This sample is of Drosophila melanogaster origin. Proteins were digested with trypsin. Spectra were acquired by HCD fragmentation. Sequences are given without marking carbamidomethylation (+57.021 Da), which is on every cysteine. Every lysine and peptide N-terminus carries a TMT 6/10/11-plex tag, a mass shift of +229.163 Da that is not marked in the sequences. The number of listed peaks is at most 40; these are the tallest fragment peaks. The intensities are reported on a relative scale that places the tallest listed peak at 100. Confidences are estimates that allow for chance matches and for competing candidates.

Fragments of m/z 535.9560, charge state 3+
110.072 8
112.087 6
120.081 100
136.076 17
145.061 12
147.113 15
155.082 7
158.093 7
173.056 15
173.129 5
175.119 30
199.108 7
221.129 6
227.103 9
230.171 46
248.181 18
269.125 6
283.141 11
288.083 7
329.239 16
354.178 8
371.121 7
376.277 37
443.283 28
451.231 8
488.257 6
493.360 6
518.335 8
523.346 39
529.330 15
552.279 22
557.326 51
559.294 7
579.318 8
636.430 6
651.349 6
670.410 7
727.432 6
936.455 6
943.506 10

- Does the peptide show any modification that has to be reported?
  None.

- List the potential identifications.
  VNNLGNNVTFER (99%)

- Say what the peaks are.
  y(1) (175.12), y(3) (451.23), y(4) (552.28), y(5) (651.35), y(8) (936.46), b(1) (329.24), b(2) (443.28), b(3) (557.33), b(4) (670.41), b(5) (727.43), y(1)-NH3 (158.09), a(3) (529.33), imm R-NH3 (112.09), imm F (120.08), tag ion (230.17)

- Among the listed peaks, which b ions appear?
  b1, b2, b3, b4 and b5.

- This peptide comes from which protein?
  Large ribosomal subunit protein eL22 (RpL22, P50887), residues 225 to 236.

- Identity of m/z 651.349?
  The ion y(5) gives the peak at m/z 651.349; it corresponds to the last 5 residues (VTFER), charge 1+.